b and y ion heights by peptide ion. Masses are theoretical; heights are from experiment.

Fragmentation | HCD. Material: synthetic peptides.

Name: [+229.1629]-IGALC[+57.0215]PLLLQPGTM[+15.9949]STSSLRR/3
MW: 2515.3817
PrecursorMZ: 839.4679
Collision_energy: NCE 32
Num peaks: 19
175.12 243 y1
309.69 54 y5++
331.22 27 y2
343.25 162 b1
360.21 54 y6++
400.28 54 b2
403.73 54 y7++
471.31 189 b3
584.40 378 b4
604.81 108 y11++
744.43 999 b5
806.45 54 y7
841.48 27 b6
954.56 513 b7
1067.65 351 b8
1087.57 81 y20++
1171.64 54 b20++
1208.61 108 y11
1308.79 108 b10

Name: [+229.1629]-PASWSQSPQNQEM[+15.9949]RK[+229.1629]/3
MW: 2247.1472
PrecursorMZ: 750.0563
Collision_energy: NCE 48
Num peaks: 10
266.69 160 y2++
327.22 60 b1
376.28 789 y1
398.26 699 b2
485.29 999 b3
532.38 110 y2
671.37 340 b4
758.40 430 b5
886.46 250 b6
973.49 200 b7

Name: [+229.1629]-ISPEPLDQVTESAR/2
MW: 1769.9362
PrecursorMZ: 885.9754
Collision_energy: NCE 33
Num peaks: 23
175.12 250 y1
246.16 40 y2
333.19 270 y3
343.25 999 b1
430.29 829 b2
462.23 30 y4
527.34 10 b3
558.29 40 y10++
563.28 70 y5
656.38 410 b4
662.35 40 y6
714.85 10 y13++
790.41 500 y7
866.52 50 b6
905.43 40 y8
981.55 200 b7
1018.52 10 y9
1109.60 50 b8
1115.57 180 y10
1208.67 20 b9
1244.61 10 y11
1341.66 140 y12
1428.70 120 y13

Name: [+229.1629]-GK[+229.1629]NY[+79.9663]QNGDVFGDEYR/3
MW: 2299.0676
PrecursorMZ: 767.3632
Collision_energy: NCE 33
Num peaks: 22
175.12 310 y1
287.19 50 b1
322.73 80 b2++
338.18 609 y2
379.75 90 b3++
467.22 470 y3
501.26 80 b4++
565.29 160 b5++
622.32 250 b6++
639.27 90 y5
650.83 80 b7++
708.34 999 b8++
757.87 360 b9++
786.34 140 y6
831.41 130 b10++
859.92 40 b11++
885.41 300 y7
917.43 440 b12++
981.95 210 b13++
1057.46 100 y9
1063.49 130 b14++
1171.50 60 y10

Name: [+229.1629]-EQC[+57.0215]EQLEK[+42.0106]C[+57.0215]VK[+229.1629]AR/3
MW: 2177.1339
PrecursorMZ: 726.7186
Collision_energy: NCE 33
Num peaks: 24
175.12 949 y1
246.16 140 y2
302.21 140 y3++
351.74 170 y4++
359.21 639 b1
487.27 310 b2
516.81 999 y6++
581.33 190 y7++
603.41 180 y3
637.88 270 y8++
647.30 270 b3
701.91 440 y9++
766.43 140 y10++
776.34 559 b4
846.44 330 y11++
862.51 300 y5
904.40 599 b5
910.47 320 y12++
967.00 320 b11++
1002.52 609 b12++
1017.49 300 b6
1032.62 210 y6
1146.53 470 b7
1161.66 190 y7

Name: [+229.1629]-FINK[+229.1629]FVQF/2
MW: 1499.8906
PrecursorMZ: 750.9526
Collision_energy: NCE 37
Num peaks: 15
166.09 30 y1
294.14 50 y2
377.24 559 b1
393.21 10 y3
481.32 460 b4++
490.32 260 b2
554.85 999 b5++
604.38 969 b6++
668.41 569 b7++
897.54 80 y5
961.62 50 b4
1011.58 120 y6
1108.69 70 b5
1124.67 120 y7
1207.76 30 b6